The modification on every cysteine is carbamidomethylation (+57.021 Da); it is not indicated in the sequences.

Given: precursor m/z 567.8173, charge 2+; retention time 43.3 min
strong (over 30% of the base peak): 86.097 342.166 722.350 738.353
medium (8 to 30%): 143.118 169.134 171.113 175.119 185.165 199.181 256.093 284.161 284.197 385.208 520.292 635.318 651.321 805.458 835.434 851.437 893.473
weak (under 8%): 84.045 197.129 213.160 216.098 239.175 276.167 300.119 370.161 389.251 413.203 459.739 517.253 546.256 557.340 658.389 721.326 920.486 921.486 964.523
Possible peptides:
1) GLLLSNTFRN [0.85]
Chemical formula: C50H83N15O15 | Theoretical neutral mass: 1133.6193 Da | Error: +0.7 ppm | Bonds covered: 4 of 9 | From protein: Phycobilisome rod-core linker polypeptide CpcG (cpcG, P73093) | Location: 83-92 | Taxon: Synechocystis sp.
Assignments: 86.097 is immonium L/I | 738.353 is y6 | 284.197 is b3 | 851.437 is y7 | 143.118 is a2 | 171.113 is b2 | 651.321 is y5 | 721.326 is y6-NH3 | 964.523 is y8

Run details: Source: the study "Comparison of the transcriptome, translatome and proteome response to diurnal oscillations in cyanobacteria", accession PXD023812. Source species: Synechocystis sp. PCC 6803 substr. GT-I. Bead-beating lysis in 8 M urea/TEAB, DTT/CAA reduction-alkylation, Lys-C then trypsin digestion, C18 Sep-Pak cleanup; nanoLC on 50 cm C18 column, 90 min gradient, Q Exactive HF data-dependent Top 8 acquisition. The protease here was trypsin. The measurements used Q Exactive HF as the mass spectrometer and HCD for fragmentation.